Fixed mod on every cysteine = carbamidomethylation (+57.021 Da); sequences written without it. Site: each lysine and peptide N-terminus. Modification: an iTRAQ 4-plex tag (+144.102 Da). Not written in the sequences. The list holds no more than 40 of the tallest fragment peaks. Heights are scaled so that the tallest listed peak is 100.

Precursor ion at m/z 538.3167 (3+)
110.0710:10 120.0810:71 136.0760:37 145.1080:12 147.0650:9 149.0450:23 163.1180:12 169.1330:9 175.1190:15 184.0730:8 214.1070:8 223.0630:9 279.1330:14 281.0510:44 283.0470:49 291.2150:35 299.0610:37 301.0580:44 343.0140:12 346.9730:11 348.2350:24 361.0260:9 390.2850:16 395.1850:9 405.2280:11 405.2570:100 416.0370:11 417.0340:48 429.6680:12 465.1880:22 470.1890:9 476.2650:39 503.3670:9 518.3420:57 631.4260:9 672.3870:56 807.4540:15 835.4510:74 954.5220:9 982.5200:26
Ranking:
* IM[Oxidation]APVYFILGGK (confidence 0.99)
Mods: oxidation on M2 | Calculated monoisotopic mass: 1611.9302 Da | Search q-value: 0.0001 | Source protein: Acid ceramidase (Asah1, Q9WV54) | Location: 274-285 | Species: Mus musculus | Precursor neutral mass: 1611.928 Da | Stretches of unproven order: I1-M2, P4-V5
Fragment assignments: 405.2570 -> y(3), 835.4510 -> b(6), 120.0810 -> imm. F, 518.3420 -> y(4), 672.3870 -> b(5), 476.2650 -> b(3), 136.0760 -> imm. Y, 291.2150 -> y(1), 982.5200 -> b(7), 348.2350 -> y(2), 807.4540 -> a(6), 145.1080 -> tag ion, 405.2280 -> b(2), 954.5220 -> a(7), 631.4260 -> y(5)

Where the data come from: This sample is of Mus musculus origin. Sample conditions: material: sperm; itraq mix: Cmtm4 knockout and wild type. The protein sample was treated with trypsin for digestion. Data acquired on Q Exactive.